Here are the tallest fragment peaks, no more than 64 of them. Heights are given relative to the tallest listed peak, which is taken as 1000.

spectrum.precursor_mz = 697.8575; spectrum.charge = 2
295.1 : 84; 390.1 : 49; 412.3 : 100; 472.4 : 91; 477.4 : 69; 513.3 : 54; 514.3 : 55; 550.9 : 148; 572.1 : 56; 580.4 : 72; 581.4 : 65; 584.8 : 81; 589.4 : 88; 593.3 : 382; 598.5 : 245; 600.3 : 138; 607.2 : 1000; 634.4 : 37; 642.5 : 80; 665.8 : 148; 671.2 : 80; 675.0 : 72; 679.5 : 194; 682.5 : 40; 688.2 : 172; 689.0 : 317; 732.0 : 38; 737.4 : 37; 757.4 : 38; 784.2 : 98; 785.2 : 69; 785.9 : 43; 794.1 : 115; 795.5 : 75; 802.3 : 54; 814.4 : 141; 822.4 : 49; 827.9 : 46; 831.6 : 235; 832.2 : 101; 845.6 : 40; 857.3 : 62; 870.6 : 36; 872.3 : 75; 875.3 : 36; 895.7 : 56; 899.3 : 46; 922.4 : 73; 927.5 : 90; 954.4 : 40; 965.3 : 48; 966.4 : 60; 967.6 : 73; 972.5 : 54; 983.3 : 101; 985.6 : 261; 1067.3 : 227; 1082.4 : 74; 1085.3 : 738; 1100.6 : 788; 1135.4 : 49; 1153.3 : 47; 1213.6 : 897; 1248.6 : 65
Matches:
- KLGLTEDDLDLY	confident, 99%
Elemental formula: C62H99N13O23
Calculated monoisotopic mass: 1393.6977 Da
Error: +2.0 ppm
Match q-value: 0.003
Cleavage: one end was not made by the enzyme
Order not shown by the fragments: K1-L4
Marked peaks: y(2) 295.1 | b(4) 412.3 | b(5) 513.3 | b(10)^2+ 550.9 | b(11)^2+ 607.2 | b(6) 642.5 | parent-18^2+ 689.0 | b(7) 757.4 | b(8) 872.3 | y(8)-18 965.3 | b(9)-18 967.6 | y(8) 983.3 | b(9) 985.6 | b(10)-18 1082.4 | b(10) 1100.6 | y(10)-18 1135.4 | b(11) 1213.6 | y(11)-18 1248.6

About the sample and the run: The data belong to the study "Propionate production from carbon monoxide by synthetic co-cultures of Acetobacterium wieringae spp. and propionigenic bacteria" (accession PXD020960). Species listed for the study: Acetobacterium wieringae and Anaerotignum neopropionicum DSM 3847. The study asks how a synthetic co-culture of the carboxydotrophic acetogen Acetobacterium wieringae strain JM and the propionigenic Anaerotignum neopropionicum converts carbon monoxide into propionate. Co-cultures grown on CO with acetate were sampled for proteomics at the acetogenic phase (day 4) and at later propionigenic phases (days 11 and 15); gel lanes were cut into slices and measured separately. Sample conditions: strain: Acetobacterium wieringae strain JM + Anaerotignum neopropionicum DSM 3847; material: cell pellet; treatment: carbon monoxide with 20 mM acetate; medium: basal medium with 1 mM formate, 0.1 g/L yeast extract, 20 mM acetate, CO/N2/CO2 (50:30:20) headspace; time: day 4; extract: SDS lysate, in-gel trypsin digest; fraction: gel slice 2. The peptides result from digestion with trypsin. The instrument was LTQ Orbitrap, and the fragmentation method was CID. MS2 resolution: low (0.5 m/z tolerance).